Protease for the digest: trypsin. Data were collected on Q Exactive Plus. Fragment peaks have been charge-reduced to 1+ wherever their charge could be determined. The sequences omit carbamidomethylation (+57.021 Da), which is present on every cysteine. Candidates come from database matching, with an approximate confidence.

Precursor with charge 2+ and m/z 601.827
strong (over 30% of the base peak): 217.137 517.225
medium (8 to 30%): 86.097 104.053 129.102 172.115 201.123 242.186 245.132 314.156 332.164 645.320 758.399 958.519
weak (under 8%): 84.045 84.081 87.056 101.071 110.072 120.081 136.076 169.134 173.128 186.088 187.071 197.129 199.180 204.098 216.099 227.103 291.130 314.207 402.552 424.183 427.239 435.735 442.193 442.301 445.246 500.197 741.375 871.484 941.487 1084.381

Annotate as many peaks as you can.
- y2 +QG, 204.098
- y3 +S, 291.130
- y5 +PE, 517.225
- y6 +K, 645.320
- y7 +L, 758.399
- y8 +I, 871.484
- y9 +S, 958.519
- b2 +ML, 245.132
- b3 +S, 332.164
- b4 +I, 445.246
- y2-H2O, 186.088
- y2-NH3, 187.071
- y5-NH3, 500.197
- y7-NH3, 741.375
- y9-NH3, 941.487
- b3-H2O, 314.156
- b4-H2O, 427.239
- a2, 217.137
- int LS-CO, 173.128
- int LS, 201.123
- int SQ, 216.099
- int PE, 227.103
- int LK, 242.186
- int LSI, 314.207
- int PESQ, 442.193
- int SILK, 442.301
- imm E-H2O, 84.045
- imm K-NH3, 84.081
- imm L/I, 86.097
- imm Q, 101.071
- imm M, 104.053

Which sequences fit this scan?
MLSILKPESQG (99%)

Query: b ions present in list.
b2, b3 and b4.